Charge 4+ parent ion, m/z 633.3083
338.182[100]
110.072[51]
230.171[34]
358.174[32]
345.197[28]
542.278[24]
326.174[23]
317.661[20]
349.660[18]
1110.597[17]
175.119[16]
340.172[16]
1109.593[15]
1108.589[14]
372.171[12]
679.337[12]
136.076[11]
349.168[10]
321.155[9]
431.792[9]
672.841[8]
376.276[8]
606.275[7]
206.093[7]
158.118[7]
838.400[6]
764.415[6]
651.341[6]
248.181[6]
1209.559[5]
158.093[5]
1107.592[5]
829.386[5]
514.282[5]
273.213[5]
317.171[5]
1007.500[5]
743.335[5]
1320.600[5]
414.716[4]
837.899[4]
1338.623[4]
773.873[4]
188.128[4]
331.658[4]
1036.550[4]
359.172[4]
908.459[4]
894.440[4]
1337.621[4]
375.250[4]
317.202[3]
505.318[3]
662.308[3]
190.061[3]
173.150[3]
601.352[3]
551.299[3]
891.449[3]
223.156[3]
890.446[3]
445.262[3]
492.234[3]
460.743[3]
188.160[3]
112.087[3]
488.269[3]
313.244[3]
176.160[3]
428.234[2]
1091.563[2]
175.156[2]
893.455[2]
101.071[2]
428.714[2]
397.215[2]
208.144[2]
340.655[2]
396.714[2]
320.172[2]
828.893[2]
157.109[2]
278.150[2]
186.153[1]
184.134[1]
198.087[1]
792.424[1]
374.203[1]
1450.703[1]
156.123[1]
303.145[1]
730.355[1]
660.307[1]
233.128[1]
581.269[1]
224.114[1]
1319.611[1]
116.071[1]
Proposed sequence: (tmt)-N(deam)M(ox)NHIQSDNEYK(tmt)QDYR - high, 99%
Modifications: a TMT 6/10/11-plex tag on the N-terminus, deamidation on N1, oxidation on M2 and a TMT 6/10/11-plex tag on K12; Molecular formula: C101[13C]8H166N28[15N]2O37S; Precursor mass error: +3.2 ppm; Protein match: Nebulin (Neb, A0A571BF58); Location: 2153-2168; Observed mass: 2529.204 Da; Order taken from the database: N9-E10, Y11-K12, Q13-D14
Ion assignments:
  175.119 y1 +R
  338.182 y2 +Y
  581.269 y4 +QD
  551.299 y6^2 +YK(tmt)
  672.841 y8^2 +NE
  730.355 y9^2 +D
  773.873 y10^2 +S
  837.899 y11^2 +Q
  894.440 y12^2 +I
  345.197 b1 +(tmt)-N(deam)
  492.234 b2 +M(ox)
  606.275 b3 +N
  743.335 b4 +H
  372.171 b4^2
  428.714 b5^2 +I
  157.109 y1-H2O
  158.093 y1-NH3
  320.172 y2-H2O
  321.155 y2-NH3
  828.893 y11-H2O^2
  829.386 y11-NH3^2
  428.234 b2-CH4SO
  542.278 b3-CH4SO
  679.337 b4-CH4SO
  792.424 b5-CH4SO
  838.400 b5-H2O
  317.202 a1
  601.352 K(tmt)QD internal
  764.415 NEYK(tmt) internal
  101.071 imm. Q
  110.072 imm. H
  112.087 imm. R-NH3
  136.076 imm. Y
  230.171 whole tag

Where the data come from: The sample is from Mus musculus. Digestion: trypsin. MS2 spectra: HCD, acquired on Q Exactive.